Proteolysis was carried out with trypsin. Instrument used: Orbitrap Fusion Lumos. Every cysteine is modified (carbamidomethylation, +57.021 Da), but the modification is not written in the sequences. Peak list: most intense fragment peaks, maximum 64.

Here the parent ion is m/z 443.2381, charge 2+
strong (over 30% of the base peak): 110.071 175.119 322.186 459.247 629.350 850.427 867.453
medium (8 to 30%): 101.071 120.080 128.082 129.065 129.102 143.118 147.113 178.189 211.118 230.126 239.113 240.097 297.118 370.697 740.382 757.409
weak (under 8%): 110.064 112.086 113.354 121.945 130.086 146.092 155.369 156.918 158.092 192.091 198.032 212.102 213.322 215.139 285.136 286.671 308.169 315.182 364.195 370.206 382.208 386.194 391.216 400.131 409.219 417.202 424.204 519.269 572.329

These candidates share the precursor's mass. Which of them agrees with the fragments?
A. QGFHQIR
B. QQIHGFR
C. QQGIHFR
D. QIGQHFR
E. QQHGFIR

Candidate C: QQGIHFR.

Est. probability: 99%
Matched peaks:
101.07 → a1
110.07 → immonium H
112.09 → immonium R-NH3
120.08 → immonium F
158.09 → y1-NH3
175.12 → y1
239.11 → b2-H2O
240.10 → b2-NH3
285.14 → HF internal
286.67 → y4(2+)
297.12 → b3-NH3
308.17 → GIH internal
315.18 → y5(2+)
322.19 → y2
370.70 → y6-NH3(2+)
409.22 → b4-H2O
459.25 → y3
572.33 → y4
629.35 → y5
740.38 → y6-NH3
757.41 → y6